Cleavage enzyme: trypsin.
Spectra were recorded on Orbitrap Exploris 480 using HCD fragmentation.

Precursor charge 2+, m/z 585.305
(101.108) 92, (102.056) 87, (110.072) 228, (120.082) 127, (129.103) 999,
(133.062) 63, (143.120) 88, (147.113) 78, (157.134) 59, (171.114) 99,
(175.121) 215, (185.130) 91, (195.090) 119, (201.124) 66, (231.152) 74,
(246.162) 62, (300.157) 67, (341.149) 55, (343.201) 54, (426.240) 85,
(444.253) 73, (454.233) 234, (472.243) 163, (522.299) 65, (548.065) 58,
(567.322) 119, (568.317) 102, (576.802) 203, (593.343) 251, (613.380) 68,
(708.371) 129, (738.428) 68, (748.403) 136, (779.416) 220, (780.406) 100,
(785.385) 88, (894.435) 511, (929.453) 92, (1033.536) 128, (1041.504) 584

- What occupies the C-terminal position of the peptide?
  The residue is arginine (R).

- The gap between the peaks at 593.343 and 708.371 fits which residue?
  Measured gap 115.028 versus residue mass 115.027: a match to aspartate (D).

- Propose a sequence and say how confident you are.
  KFDADAYIAR
Posterior probability: 0.99

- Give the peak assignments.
  101.108 a1; 120.082 F immonium; 175.121 y1; 593.343 y5; 708.371 y6; 779.416 y7; 894.435 y8; 1041.504 y9

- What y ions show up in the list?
  y1, y5, y6, y7, y8 and y9.

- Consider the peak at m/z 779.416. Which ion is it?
  The ion observed at m/z 779.416 is y7. It represents the last 7 residues (ADAYIAR), charge 1+.